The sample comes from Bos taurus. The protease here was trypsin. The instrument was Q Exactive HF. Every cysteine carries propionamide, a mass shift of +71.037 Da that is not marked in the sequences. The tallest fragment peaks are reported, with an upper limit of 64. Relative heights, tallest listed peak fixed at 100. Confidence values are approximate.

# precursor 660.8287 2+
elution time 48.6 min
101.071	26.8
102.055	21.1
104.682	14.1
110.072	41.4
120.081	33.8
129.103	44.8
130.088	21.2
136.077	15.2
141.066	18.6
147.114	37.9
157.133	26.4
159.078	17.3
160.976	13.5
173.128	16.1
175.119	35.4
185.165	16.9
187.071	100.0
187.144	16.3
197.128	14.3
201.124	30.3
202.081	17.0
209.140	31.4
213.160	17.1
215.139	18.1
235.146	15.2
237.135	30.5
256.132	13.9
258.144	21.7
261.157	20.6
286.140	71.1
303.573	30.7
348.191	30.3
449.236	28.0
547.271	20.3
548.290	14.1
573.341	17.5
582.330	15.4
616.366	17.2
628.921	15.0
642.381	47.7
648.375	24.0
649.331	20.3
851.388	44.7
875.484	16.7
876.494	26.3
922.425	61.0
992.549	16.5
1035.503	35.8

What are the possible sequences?
DAVIASN[+0.9840]GMLSNK - 0.95

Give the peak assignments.
129.103 → y1-H2O
130.088 → y1-NH3
147.114 → y1
159.078 → a2
187.071 → b2
258.144 → a3
261.157 → y2
286.140 → b3
348.191 → y3
649.331 → y6
851.388 → y8
922.425 → y9
1035.503 → y10

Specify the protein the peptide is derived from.
Alpha-aminoadipic semialdehyde synthase, mitochondrial (AASS, A8E657), residues 446 to 458.